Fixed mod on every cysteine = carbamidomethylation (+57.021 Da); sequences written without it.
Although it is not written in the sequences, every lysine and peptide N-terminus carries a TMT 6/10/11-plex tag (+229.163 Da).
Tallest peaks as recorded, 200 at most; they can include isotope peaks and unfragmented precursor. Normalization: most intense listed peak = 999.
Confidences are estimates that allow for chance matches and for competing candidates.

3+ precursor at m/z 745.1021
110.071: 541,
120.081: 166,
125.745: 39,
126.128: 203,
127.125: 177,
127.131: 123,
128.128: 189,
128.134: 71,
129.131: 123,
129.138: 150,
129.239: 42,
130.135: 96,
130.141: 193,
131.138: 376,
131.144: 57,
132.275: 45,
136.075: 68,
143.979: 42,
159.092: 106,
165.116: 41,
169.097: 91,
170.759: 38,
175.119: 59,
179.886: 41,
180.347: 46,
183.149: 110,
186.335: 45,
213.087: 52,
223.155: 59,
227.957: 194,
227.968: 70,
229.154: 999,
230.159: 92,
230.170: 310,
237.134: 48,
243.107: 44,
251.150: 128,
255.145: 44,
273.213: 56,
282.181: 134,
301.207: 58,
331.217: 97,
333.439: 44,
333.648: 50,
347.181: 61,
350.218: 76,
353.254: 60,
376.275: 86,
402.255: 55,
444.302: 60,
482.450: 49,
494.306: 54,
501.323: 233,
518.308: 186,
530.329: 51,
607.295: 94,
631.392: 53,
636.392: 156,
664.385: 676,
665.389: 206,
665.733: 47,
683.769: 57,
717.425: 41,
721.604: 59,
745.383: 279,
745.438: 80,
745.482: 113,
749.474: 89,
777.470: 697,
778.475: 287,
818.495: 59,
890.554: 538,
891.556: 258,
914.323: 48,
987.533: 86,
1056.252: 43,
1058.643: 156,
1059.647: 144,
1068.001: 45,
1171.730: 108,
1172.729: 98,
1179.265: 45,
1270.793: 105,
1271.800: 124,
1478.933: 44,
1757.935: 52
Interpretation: TLGYILPAIVHINNQQPL, very high
PTMs: only the fixed ones
Theoretical neutral mass: 2232.2833 Da
Mass error: +0.5 ppm
Backbone bonds with an ion: 10 of 17
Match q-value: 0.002
Observed mass: 2232.284 Da
Residues whose order the peaks leave open: P7-A8, H11-Q16, P17-L18
Fragment assignments:
229.154 y2
331.217 b1
444.302 b2
501.323 b3
664.385 b4
777.470 b5
890.554 b6
1058.643 b8
1171.730 b9
1270.793 b10
636.392 a4
749.474 a5
169.097 internal-PA
223.155 internal-HI-CO
237.134 internal-VH
243.107 internal-NQ
251.150 internal-HI
282.181 internal-LPA
350.218 internal-IVH
518.308 internal-PAIVH
631.392 internal-PAIVHI
110.071 immonium H
136.075 immonium Y
230.170 whole tag
126.128 reporter ion
127.125 reporter ion
127.131 reporter ion
128.128 reporter ion
128.134 reporter ion
129.131 reporter ion
129.138 reporter ion
130.135 reporter ion
130.141 reporter ion
131.138 reporter ion
131.144 reporter ion
230.159 y2+i
665.389 b4+i
778.475 b5+i
891.556 b6+i
1059.647 b8+i
1172.729 b9+i
1271.800 b10+i

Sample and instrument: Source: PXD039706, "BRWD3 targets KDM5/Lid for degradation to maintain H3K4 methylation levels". The specimen is from Drosophila melanogaster. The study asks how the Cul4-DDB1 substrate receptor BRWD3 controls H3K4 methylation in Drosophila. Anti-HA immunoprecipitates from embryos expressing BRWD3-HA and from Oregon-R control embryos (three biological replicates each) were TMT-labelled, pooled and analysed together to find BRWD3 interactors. Protein digestion was performed with trypsin. Mass spectrometer: Orbitrap Fusion. Fragmentation method: HCD.